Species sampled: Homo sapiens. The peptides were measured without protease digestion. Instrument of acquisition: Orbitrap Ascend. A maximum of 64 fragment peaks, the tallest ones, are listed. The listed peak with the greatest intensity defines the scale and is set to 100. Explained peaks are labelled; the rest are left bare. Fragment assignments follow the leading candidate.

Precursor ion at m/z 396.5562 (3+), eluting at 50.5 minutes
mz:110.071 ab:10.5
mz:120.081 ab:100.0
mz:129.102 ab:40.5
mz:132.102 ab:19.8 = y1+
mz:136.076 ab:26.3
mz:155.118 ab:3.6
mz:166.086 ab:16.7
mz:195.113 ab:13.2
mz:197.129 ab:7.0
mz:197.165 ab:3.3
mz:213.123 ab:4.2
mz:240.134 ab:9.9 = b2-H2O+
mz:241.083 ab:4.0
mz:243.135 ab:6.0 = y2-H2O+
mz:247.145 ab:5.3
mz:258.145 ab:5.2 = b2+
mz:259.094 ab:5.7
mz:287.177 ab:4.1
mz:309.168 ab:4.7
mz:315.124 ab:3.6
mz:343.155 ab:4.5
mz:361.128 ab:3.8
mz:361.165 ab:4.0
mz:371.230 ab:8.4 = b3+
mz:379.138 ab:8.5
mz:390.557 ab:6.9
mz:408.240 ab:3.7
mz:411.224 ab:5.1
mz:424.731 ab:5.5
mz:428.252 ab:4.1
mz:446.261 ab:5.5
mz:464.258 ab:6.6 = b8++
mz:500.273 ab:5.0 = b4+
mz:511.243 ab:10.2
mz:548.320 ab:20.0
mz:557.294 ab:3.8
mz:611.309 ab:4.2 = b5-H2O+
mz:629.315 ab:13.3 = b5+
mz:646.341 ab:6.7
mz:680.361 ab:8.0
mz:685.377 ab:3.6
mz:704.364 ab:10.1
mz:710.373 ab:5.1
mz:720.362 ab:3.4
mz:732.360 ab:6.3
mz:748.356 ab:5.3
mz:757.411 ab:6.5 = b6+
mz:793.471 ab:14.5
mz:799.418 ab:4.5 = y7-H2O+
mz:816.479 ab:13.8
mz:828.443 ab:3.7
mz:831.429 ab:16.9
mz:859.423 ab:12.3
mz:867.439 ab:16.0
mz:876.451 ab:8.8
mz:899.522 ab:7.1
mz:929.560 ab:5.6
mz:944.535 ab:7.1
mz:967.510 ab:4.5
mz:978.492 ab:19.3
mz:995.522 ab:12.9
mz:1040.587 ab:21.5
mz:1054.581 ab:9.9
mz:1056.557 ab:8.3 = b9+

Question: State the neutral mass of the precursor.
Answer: With 1.00728 as the proton mass, (m/z − 1.00728) × 3 = 1186.647 Da.

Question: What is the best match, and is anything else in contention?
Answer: KELEEKVAEL (confident, 99%)

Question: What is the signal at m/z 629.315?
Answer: The peak at m/z 629.315 comes from b5+, that is, the first 5 residues (KELEE), charge 1+.